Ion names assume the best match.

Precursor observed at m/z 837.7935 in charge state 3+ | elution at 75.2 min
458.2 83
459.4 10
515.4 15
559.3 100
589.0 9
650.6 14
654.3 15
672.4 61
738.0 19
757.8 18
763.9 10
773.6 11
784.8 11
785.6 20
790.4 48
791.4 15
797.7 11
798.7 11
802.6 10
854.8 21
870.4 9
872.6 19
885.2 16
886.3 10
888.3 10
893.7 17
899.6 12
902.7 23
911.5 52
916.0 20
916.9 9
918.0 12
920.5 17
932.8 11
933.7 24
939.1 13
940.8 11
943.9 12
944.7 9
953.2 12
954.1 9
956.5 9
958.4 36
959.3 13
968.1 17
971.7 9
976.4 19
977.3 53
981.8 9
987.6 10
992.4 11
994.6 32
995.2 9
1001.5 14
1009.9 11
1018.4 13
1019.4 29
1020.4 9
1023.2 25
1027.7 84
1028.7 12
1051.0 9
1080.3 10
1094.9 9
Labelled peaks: 458.2 y4 | 559.3 y5 +T | 672.4 y6 +L | 872.6 y8 +SL | 902.7 y16++ | 953.2 y17++ +T | 920.5 b17++ | 977.3 b18++ +L | 1027.7 b19++ +T | 1001.5 y9-H2O | 994.6 y18-H2O++ | 911.5 b17-H2O++ | 738.0 y13++ or b14-H2O++ | 785.6 y7 or y14-H2O++ | 459.4 y4 iso1
Likeliest peptide: GFTSLTTTDLTLQLFSLLTPVSR
Match probability: 0.90
Not ruled out: none close
Modified residues: none
Formula: C114H187N27O36
Precursor mass error: -1.8 ppm
Matched intensity: 47%
Bonds covered: 6 of 22
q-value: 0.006
Source protein: FRY microtubule binding protein (Fry, A0A096MKB4)
Residues: 2151-2173
Measured neutral mass: 2510.359 Da
Order not fixed by the main ion series: G1-T6, T8-F15, S16-L17, P20-R23

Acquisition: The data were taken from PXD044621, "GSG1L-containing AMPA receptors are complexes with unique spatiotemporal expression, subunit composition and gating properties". The sample comes from Rattus norvegicus. Experimental condition: material: brain membranes; extract: affinity purified protein complexes, in-gel tryptic digest. Proteins were proteolysed with trypsin. Instrument = LTQ Orbitrap Elite. Fragments were measured at unit resolution, so match them within 0.5 m/z.